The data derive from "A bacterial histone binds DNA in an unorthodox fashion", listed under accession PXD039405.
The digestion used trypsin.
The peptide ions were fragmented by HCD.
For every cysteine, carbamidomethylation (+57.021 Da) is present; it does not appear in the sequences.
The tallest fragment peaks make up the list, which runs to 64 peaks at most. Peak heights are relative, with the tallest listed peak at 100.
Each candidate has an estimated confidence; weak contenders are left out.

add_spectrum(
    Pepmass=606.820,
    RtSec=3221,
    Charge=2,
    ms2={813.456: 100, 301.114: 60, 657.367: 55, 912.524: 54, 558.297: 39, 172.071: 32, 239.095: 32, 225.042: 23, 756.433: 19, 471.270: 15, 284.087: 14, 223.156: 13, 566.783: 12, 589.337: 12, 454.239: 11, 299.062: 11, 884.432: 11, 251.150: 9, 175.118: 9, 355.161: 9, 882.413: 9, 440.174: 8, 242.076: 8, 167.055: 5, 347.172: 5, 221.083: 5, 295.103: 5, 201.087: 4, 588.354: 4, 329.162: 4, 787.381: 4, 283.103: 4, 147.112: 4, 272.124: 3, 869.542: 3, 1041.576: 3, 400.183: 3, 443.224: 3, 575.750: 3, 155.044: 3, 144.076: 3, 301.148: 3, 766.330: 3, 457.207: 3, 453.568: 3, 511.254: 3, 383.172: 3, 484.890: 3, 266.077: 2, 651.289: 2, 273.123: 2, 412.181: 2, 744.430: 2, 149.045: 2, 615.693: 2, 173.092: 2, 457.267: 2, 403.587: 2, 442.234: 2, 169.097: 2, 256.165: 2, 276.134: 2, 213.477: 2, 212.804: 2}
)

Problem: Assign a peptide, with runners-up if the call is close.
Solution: NGEVGVVSPAQR [99%]

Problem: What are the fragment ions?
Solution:
a2: 144.076
b2-NH3: 155.044
internal PA: 169.097
b2: 172.071
y1: 175.118
internal VGV: 256.165
a3: 273.123
b3-H2O: 283.103
b3-NH3: 284.087
b3: 301.114
b4: 400.183
b5-NH3: 440.174
y4-NH3: 454.239
b5: 457.207
y4: 471.270
y5: 558.297
y6: 657.367
y7: 756.433
y8: 813.456
y9: 912.524
y10: 1041.576

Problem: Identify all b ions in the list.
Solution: b2, b3, b4 and b5.

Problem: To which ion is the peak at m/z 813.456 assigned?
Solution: The m/z 813.456 peak is y8, meaning the last 8 residues (GVVSPAQR), charge 1+.

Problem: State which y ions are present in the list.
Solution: y1, y4, y5, y6, y7, y8, y9 and y10.

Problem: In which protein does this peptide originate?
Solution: FecR protein domain-containing protein (B9G79_07185, A0A1Z3N7B9, Bdellovibrio bacteriovorus), residues 288 to 299.